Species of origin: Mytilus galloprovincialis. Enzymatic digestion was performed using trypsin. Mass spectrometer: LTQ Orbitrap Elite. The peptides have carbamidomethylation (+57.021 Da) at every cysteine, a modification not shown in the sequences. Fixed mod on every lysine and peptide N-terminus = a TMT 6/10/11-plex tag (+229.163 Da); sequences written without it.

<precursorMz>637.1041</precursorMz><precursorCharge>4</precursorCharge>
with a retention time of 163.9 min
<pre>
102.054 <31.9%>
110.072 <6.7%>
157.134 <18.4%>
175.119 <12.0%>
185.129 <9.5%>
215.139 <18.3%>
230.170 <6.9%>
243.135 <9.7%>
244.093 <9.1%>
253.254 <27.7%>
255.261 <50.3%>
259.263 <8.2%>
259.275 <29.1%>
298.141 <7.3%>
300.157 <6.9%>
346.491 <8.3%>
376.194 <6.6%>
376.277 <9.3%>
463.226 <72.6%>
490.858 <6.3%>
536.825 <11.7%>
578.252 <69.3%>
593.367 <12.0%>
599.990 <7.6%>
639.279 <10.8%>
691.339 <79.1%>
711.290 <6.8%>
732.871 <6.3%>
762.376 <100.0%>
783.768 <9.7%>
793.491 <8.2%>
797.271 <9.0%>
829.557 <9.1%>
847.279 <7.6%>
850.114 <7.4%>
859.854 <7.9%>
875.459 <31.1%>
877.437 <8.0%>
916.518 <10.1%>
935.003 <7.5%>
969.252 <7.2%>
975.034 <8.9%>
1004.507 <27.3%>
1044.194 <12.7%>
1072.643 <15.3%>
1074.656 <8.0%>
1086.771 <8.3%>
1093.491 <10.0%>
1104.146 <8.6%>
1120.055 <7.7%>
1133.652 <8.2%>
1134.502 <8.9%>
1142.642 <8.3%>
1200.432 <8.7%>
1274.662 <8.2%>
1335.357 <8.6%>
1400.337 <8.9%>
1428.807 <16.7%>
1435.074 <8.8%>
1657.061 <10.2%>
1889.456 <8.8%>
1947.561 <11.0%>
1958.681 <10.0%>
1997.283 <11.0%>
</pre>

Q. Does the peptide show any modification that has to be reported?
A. No modifications to list.

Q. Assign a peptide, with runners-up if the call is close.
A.
1. KLEQDINELEIALDSSNR [high, 99%]

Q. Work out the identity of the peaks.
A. 762.376 y7; 691.339 y6; 463.226 y4; 578.252 y5; 102.054 imm(E); 875.459 y8; 1004.507 y9; 157.134 int(IA-CO); 215.139 int(LE-CO); 1428.807 b8; 1072.643 b5; 175.119 y1; 593.367 b6^2; 536.825 b5^2; 243.135 int(LE); 185.129 int(IA); 829.557 b3; 244.093 int(QD); 300.157 int(ALD); 230.170 intact tag; 376.194 y3

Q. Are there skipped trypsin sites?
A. The peptide has 1, after K1.

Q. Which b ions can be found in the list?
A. b3, b5, b6 and b8.

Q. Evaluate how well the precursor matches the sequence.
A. +2.8 ppm, based on a calculated m/z of 637.1023.